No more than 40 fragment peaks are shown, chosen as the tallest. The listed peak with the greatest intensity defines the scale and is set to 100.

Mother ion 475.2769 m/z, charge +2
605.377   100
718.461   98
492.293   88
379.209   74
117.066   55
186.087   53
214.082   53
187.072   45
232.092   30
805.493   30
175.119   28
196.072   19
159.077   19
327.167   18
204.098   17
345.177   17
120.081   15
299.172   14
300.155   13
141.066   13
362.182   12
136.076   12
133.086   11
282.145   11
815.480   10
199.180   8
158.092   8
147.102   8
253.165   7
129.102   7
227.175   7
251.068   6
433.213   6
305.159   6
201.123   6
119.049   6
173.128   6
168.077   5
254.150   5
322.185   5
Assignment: [Carbamidomethyl]-SSLLLGFR
Confidence: probable, 90%
Modified residues: carbamidomethylation on the N-terminus; Formula: C43H72N12O12; Precursor error: -0.0 ppm; Matched intensity: 72%; Cleavages seen: 7 of 7; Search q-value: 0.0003; Precursor neutral mass: 948.539 Da; Residues whose order the peaks leave open: none
Peaks accounted for:
175.119 y1
322.185 y2
379.209 y3
492.293 y4
605.377 y5
718.461 y6
805.493 y7
232.092 b2
345.177 b3
158.092 y1-NH3
305.159 y2-NH3
362.182 y3-NH3
214.082 b2-H2O
327.167 b3-H2O
117.066 a1
204.098 a2
173.128 internal SL-CO
199.180 internal LL-CO
201.123 internal SL
227.175 internal LL
120.081 immonium F

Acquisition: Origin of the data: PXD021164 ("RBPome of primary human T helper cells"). The sample was taken from Homo sapiens. Sample conditions: material: CD4+ T helper cells (TH0 culture); treatment: UV crosslinking; extract: oligo-dT RNA interactome capture eluate, RNase treated. Proteolytic enzyme: trypsin. Fragmentation by HCD; spectra measured on Q Exactive HF.